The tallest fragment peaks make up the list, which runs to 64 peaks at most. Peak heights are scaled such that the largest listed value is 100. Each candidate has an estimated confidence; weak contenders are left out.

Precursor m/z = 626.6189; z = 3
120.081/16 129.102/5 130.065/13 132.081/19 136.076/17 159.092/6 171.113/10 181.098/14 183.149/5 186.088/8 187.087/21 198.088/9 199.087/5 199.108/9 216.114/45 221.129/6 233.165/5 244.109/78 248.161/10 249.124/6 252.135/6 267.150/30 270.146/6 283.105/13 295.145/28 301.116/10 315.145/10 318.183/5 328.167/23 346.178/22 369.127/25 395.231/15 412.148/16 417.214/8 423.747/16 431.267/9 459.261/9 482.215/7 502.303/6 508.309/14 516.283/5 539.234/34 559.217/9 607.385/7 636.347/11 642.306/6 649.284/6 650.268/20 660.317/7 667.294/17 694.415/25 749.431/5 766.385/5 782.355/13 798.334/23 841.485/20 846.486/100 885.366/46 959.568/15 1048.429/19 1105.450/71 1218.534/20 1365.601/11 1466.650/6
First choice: GWAPTFLGYSMQGLC(+119.00)K
Confidence in the match: 0.90
Modified residues: cysteinylation on C15 | Chemical formula: C84H124N20O23S3 | Calculated monoisotopic mass: 1876.8310 Da | Mass error: +2.0 ppm | Explained intensity: 59% | Bonds covered: 13 of 15 | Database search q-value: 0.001 | From protein: Solute carrier family 25 member 3 (SLC25A3, Q00325) | Neutral mass: 1876.835 Da | Residues the ladder does not order: G1-W2, C15-K16
Matched peaks: y2+ (369.127), y3+ (482.215), y4+ (539.234), y5+ (667.294), y6+ (798.334), y7+ (885.366), y8+ (1048.429), y9+ (1105.450), y10+ (1218.534), y11+ (1365.601), y12+ (1466.650), y13++ (782.355), b2+ (244.109), b3+ (315.145), b6+ (660.317), y1-H2O+ (129.102), y5-NH3+ (650.268), b6-H2O+ (642.306), a2+ (216.114), LG internal (171.113), PT-H2O internal (181.098), QG internal (186.088), PT internal (199.108), TF-CO internal (221.129), TF internal (249.124), APT-H2O internal (252.135), APT internal (270.146), FLG internal (318.183), PTF-H2O internal (328.167), PTF internal (346.178), APTF internal (417.214), PTFL internal (459.261), PTFLG internal (516.283), F immonium (120.081), Y immonium (136.076), W immonium (159.092)

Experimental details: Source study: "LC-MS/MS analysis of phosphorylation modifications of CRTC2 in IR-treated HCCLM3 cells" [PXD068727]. Material from Homo sapiens was analysed. Experimental condition: strain: HCCLM3; material: cells; treatment: ionizing irradiation; extract: CRTC2 pull-down, tryptic digest. Peptides were generated by digestion with trypsin. MS/MS on Orbitrap Eclipse, fragmentation by HCD.